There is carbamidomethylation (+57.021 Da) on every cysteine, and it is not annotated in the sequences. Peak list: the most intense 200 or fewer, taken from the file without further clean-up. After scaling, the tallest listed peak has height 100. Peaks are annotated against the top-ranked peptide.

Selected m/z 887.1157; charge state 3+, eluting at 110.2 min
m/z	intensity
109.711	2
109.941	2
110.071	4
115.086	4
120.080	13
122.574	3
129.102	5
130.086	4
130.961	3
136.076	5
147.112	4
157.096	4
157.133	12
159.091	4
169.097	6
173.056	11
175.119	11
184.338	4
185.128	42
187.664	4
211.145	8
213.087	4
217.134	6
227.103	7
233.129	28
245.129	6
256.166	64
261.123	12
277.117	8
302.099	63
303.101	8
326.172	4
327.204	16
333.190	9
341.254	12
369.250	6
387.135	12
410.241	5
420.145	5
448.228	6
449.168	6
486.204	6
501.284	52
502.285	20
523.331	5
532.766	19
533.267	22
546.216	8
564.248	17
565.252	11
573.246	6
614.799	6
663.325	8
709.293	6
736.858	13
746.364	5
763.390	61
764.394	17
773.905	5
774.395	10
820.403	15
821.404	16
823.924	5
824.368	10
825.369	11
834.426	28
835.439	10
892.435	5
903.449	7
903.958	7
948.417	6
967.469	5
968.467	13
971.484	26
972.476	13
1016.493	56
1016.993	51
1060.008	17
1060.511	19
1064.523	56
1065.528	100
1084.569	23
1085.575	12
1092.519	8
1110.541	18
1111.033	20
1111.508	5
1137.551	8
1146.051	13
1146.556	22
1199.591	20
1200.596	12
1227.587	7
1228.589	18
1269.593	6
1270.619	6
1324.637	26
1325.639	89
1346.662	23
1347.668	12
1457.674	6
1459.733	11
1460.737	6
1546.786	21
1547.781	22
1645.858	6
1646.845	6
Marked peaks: 175.119 [y1 +R], 448.228 [y3 +SW], 763.390 [y6 +PFA], 834.426 [y7 +A], 971.484 [y8 +H], 1084.569 [y9 +L], 1199.591 [y10 +D], 1346.662 [y11 +F], 1546.786 [y13 +SL], 1645.858 [y14 +V], 903.449 [y15^2+ +C], 1016.493 [y17^2+ +PE], 1060.008 [y18^2+ +S], 1110.541 [y19^2+ +T], 1146.051 [y20^2+ +A], 185.128 [b2 +LA], 256.166 [b3 +A], 369.250 [b4 +L], 746.364 [y6-17], 157.133 [a2], 341.254 [a4], 327.204 [int. AALA], 387.135 [int. PEC], 486.204 [int. PECV], 110.071 [immonium H], 120.080 [immonium F], 159.091 [immonium W], 764.394 [y6 13C], 903.958 [y15^2+ 13C], 1016.993 [y17^2+ 13C], 1060.511 [y18^2+ 13C], 1085.575 [y9 13C], 1111.033 [y19^2+ 13C], 1146.556 [y20^2+ 13C], 1200.596 [y10 13C], 1347.668 [y11 13C], 1547.781 [y13 13C]
Best match: LAALATSPECVSLFDLHAPFASWR
Posterior probability: 0.99
Mods: only the fixed ones
Molecular formula: C122H183N31O34S
Calculated mass: 2658.3264 Da
From protein: C2H2-type domain-containing protein (TGME49_239070, S8FB06)
Likely interfering peptide: DGEFPYPFGFDPAWK [z=2] - 147.112 [y1], 173.056 [b2], 302.099 [b3], 333.190 [y2], 449.168 [b4], 501.284 [y4], 546.216 [b5], 820.403 [y7], 967.469 [y8], 1064.523 [y9], 1227.587 [y10], 1324.637 [y11]

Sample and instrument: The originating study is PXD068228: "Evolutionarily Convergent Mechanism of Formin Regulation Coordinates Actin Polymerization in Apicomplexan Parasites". Material from Toxoplasma gondii ME49 was analysed. Proteolysis was carried out with trypsin. The data come from Orbitrap Eclipse.